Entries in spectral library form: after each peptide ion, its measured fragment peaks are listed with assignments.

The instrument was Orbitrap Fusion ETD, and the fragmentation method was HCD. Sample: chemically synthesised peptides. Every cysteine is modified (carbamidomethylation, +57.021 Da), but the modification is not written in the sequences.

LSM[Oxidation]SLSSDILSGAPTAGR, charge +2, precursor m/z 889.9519
136.076|11%
147.112|8%
147.388|9%
147.400|7%
147.411|11%
147.422|10%
147.445|8%
175.119|8% [y1]
178.204|9%
178.224|29%
198.088|6%
212.102|21%
215.138|10%
217.064|7% [int SM[Oxidation]-H2O]
223.391|6%
232.141|23% [y2]
235.074|10% [int SM[Oxidation]]
243.133|10%
244.094|9%
294.145|12%
311.172|13%
319.990|6%
322.107|7% [int SM[Oxidation]S]
326.169|11%
330.148|9% [b3-H2O]
344.181|8%
345.536|6%
348.160|11% [b3]
399.170|9%
417.179|35% [b4-H2O]
428.177|12%
435.191|28% [b4]
438.228|7%
499.216|8%
501.276|81% [y5]
504.212|6%
520.282|12% [y11-H2O^2+]
530.263|12% [b5-H2O]
548.265|7% [b5]
551.309|7%
585.289|8%
606.544|7%
629.339|48% [y7]
716.374|82% [y8]
743.378|7%
829.452|67% [y9]
844.901|9%
878.452|10%
881.434|23% [prec-NH3^2+]
942.546|31% [y10]
991.539|34%
994.518|7%
1029.531|22%
1030.514|41%
1031.492|8%
1057.561|35% [y11]
1144.585|53% [y12]
1214.586|7% [y13-NH3]
1231.625|100% [y13]
1345.692|10%
1355.664|25%
1406.720|9%
1431.744|12% [y15]
1470.725|11%
Confidence in the match: confident